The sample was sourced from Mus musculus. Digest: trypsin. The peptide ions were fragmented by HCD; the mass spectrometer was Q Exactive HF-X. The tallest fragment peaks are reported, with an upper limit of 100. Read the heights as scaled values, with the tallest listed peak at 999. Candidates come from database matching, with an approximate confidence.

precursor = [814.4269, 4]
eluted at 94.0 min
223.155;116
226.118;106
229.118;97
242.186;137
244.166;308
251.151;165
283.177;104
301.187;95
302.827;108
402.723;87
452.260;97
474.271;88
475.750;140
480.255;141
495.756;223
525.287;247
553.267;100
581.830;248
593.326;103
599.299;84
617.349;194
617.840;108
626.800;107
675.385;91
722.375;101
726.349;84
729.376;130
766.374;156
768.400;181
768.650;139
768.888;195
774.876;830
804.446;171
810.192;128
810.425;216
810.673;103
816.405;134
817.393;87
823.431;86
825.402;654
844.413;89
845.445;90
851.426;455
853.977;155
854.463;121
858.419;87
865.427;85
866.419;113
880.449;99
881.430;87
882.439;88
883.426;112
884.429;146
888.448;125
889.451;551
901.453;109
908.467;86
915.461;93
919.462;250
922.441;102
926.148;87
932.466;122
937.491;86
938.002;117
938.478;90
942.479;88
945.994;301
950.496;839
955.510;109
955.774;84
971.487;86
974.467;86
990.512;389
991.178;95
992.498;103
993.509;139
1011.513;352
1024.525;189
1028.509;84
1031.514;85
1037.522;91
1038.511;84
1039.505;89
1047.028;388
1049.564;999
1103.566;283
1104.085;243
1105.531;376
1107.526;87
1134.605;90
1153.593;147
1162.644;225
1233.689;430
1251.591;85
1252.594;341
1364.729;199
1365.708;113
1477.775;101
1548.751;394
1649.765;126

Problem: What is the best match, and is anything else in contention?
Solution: ALTGHLEEVVLAMLKTPAQFDADELRGAMK
Certainty: 99%

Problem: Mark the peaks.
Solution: 1049.56 -> b10, 950.50 -> b9, 774.88 -> y14 2+, 825.40 -> y15 2+, 889.45 -> y16 2+, 851.43 -> b8, 1233.69 -> b12, 1548.75 -> y14, 990.51 -> y9, 1047.03 -> y19 2+, 1105.53 -> y10, 1011.51 -> y18 2+, 1252.59 -> y11, 945.99 -> y17 2+, 1103.57 -> y20 2+, 919.46 -> y8, 581.83 -> b11 2+, 525.29 -> b10 2+, 1162.64 -> b11, 495.76 -> y9 2+, 1364.73 -> b13, 617.35 -> b12 2+, 768.40 -> y28 4+, 804.45 -> y7, 251.15 -> internal-HL, 766.37 -> y14-NH3 2+, 853.98 -> b16 2+, 480.26 -> b5, 475.75 -> b9 2+, 768.65 -> y28 4+ isotope, 242.19 -> internal-LK, 816.41 -> y15-H2O 2+, 1649.77 -> y15, 932.47 -> b9-H2O, 223.16 -> internal-HL-CO, 901.45 -> y8-H2O, 626.80 -> y11 2+, 722.38 -> b7, 553.27 -> y10 2+, 880.45 -> y16-H2O 2+, 229.12 -> internal-EV, 452.26 -> a5, 675.39 -> y6, 474.27 -> internal-MLKT, 402.72 -> y7 2+, 937.49 -> y17-NH3 2+, 823.43 -> a8, 971.49 -> y26 3+, 726.35 -> y13 2+, 1038.51 -> y19-NH3 2+